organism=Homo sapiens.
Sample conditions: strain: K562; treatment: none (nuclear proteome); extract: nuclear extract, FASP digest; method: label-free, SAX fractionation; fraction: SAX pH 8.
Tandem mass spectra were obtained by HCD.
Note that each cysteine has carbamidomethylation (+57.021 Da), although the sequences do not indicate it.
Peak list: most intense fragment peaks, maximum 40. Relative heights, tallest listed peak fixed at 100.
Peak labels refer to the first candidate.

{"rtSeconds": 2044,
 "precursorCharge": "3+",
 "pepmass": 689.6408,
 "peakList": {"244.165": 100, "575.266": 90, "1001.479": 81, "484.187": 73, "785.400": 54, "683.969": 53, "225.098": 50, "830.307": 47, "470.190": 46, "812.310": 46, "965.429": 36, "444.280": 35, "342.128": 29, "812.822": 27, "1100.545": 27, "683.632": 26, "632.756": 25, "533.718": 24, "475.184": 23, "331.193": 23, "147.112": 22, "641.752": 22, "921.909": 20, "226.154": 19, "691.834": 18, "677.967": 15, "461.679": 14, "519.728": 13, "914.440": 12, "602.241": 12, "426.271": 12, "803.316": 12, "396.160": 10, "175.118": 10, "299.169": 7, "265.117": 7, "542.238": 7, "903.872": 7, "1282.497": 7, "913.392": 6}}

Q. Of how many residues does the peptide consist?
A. Number of residues: 18.

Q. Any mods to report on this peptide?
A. Negative.

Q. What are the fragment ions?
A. y(1) +K = 147.112, y(2) +P = 244.165, y(3) +S = 331.193, y(4) +L = 444.280, y(7) +PED = 785.400, y(8) +E = 914.440, y(9) +S = 1001.479, y(10) +V = 1100.545, y(16)++ = 921.909, y(17)++ +S = 965.429, b(2) +HS = 225.098, b(7) = 830.307, b(8)++ +H = 484.187, b(9)++ +V = 533.718, b(11) +SE = 1282.497, b(11)++ = 641.752, b(14)++ +PED = 812.310, y(2)-H2O = 226.154, y(4)-H2O = 426.271, y(16)-NH3++ = 913.392, b(8)-H2O++ = 475.184, b(11)-H2O++ = 632.756, b(14)-H2O++ = 803.316, precursor-H2O+++ = 683.632, precursor-NH3+++ = 683.969, int. PED = 342.128

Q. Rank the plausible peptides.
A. HSSETCQHVSEPEDLSPK
Reliability: 99%
Other contenders: n/a

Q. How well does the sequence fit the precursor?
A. The calculated value is m/z 689.6410, and the resulting error is -0.3 ppm.

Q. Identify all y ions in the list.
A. y1, y2, y3, y4, y7, y8, y9, y10, y16 and y17.